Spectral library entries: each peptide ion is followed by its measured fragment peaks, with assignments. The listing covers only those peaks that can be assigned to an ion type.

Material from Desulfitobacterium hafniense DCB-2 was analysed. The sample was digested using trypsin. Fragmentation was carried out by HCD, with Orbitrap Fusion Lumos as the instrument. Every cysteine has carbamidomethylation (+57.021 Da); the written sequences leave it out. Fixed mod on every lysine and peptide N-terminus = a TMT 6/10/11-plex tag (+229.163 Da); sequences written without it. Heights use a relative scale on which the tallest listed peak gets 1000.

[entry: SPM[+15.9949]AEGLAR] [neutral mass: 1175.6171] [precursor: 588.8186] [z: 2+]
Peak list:
112.09 28 Imm-R-17
158.09 69 y(1)-17
175.12 272 y(1)
229.13 94 y(2)-17
230.17 372 intact tag
246.16 27 y(2)
258.11 41 internal AEG
289.21 237 a(1)
317.20 220 b(1)
386.26 62 a(2)
399.24 29 y(4)-17
416.26 209 y(4)
497.29 56 b(3)-64
556.82 1000 precursor-64(2+)
568.33 44 b(4)-64
616.34 69 y(6)
697.37 92 b(5)-64
699.38 50 y(7)-64
754.40 208 b(6)-64
796.43 346 y(8)-64
818.39 59 b(6)
867.48 81 b(7)-64
Assignment confidence: 0.99